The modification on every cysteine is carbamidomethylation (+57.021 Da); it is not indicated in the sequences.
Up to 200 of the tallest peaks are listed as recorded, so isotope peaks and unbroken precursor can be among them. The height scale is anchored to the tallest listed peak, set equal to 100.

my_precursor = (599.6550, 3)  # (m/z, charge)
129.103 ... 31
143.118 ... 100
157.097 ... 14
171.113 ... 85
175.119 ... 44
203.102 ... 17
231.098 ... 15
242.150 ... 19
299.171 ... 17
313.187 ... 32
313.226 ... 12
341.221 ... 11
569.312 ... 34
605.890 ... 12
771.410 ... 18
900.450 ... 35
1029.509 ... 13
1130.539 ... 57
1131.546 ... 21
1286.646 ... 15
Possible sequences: {"VAAGLVGVTEETTTGVHR": "near certain"}
Elemental formula: C76H129N23O27 | Calculated mass: 1795.9428 Da | Mass error: +0.2 ppm | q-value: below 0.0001 | Measured neutral mass: 1795.943 Da
Fragment ions:
  143.118 a(2)
  171.113 b(2)
  1130.539 y(10)
  175.119 y(1)
  900.450 y(8)
  569.312 y(5)
  313.187 internal AAGL
  129.103 internal VG-CO
  1131.546 y(10) isotope
  242.150 b(3)
  771.410 y(7)
  203.102 internal TT
  299.171 b(4)
  1286.646 y(12)
  231.098 internal TE
  157.097 internal VG
  1029.509 y(9)
  341.221 internal AGLV

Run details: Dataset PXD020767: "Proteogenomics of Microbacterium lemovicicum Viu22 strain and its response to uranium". The sample originates from Microbacterium sp. LEw-1055. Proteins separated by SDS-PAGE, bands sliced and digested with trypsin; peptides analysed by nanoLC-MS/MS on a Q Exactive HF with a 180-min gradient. The sample: strain: Viu22. The digestion used trypsin. Data were collected on Q Exactive HF.